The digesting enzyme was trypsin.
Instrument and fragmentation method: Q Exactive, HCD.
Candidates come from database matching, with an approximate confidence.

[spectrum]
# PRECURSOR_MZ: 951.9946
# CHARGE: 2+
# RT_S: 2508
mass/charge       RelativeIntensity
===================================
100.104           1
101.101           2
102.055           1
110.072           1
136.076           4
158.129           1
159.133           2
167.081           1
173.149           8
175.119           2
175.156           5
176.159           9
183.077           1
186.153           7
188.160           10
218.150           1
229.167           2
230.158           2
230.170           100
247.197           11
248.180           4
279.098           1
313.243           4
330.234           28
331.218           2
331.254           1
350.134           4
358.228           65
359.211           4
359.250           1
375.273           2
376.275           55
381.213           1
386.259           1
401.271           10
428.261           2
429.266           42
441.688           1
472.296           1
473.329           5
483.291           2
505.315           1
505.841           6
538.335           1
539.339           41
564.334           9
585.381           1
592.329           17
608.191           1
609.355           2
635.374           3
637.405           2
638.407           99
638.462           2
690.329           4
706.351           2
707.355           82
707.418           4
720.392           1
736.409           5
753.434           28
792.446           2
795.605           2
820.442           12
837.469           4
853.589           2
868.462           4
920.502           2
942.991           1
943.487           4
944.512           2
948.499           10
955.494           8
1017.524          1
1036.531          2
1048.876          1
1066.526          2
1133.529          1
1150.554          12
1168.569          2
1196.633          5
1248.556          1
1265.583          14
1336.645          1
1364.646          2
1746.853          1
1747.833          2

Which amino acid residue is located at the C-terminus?
Lysine, written K.

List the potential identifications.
{"(tmt)-QAYDLQSDN(deam)VYK(tmt)": 0.99}

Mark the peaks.
m/z 376.275: y1
m/z 539.339: y2
m/z 638.407: y3
m/z 753.434: y4
m/z 868.462: y5
m/z 955.494: y6
m/z 1196.633: y8
m/z 358.228: b1
m/z 429.266: b2
m/z 592.329: b3
m/z 707.355: b4
m/z 820.442: b5
m/z 948.499: b6
m/z 1150.554: b8
m/z 1265.583: b9
m/z 1364.646: b10
m/z 359.250: y1-NH3
m/z 736.409: y4-NH3
m/z 1066.526: y7-NH3
m/z 690.329: b4-NH3
m/z 1017.524: b7-H2O
m/z 1133.529: b8-NH3
m/z 1248.556: b9-NH3
m/z 330.234: a1
m/z 401.271: a2
m/z 564.334: a3
m/z 792.446: a5
m/z 920.502: a6
m/z 942.991: precursor-H2O^2
m/z 943.487: precursor-NH3^2
m/z 279.098: int(YD)
m/z 350.134: int(AYD)
m/z 136.076: immonium Y
m/z 230.170: cleaved tag

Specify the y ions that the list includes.
y1, y2, y3, y4, y5, y6 and y8.

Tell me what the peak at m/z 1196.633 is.
The identity of the m/z 1196.633 peak is y8: the last 8 residues (LQSDNVYK), charge 1+.